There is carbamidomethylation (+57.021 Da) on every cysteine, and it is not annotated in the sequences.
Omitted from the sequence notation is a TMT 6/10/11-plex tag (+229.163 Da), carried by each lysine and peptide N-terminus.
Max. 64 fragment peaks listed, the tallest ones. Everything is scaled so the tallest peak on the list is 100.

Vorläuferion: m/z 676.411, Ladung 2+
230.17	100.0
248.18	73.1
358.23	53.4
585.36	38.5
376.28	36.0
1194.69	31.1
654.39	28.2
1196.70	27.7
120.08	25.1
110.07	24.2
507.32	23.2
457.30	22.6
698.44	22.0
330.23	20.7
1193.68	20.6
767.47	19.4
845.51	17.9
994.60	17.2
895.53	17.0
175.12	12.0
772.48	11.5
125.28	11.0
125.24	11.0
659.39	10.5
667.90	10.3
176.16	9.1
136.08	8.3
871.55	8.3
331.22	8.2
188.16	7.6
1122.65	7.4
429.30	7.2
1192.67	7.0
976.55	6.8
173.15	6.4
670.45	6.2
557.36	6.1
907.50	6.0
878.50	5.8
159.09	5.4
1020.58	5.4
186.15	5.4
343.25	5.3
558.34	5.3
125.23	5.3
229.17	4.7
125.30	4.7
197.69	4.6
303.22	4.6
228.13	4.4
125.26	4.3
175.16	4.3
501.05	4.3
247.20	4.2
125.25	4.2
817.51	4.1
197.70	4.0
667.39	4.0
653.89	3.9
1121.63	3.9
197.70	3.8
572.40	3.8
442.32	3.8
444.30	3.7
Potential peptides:
1. QVQLFMK [99%]
Formula: C57[13C]8H108N12[15N]2O14S
Theoretical neutral mass: 1350.8099 Da
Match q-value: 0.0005
Labelled peaks:
120.08 → F immonium
228.13 → int(VQ)
230.17 → intact tag
330.23 → a1
358.23 → b1
376.28 → y1
429.30 → a2
457.30 → b2
507.32 → y2
557.36 → a3
585.36 → b3
654.39 → y3
667.90 → p-NH3++
670.45 → a4
698.44 → b4
767.47 → y4
817.51 → a5
845.51 → b5
878.50 → y5-NH3
895.53 → y5
976.55 → b6
994.60 → y6

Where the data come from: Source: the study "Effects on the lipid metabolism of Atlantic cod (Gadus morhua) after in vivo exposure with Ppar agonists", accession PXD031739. The sample was obtained from Gadus morhua. Digestion of the proteins employed trypsin. Spectra from Q Exactive, fragmentation method HCD.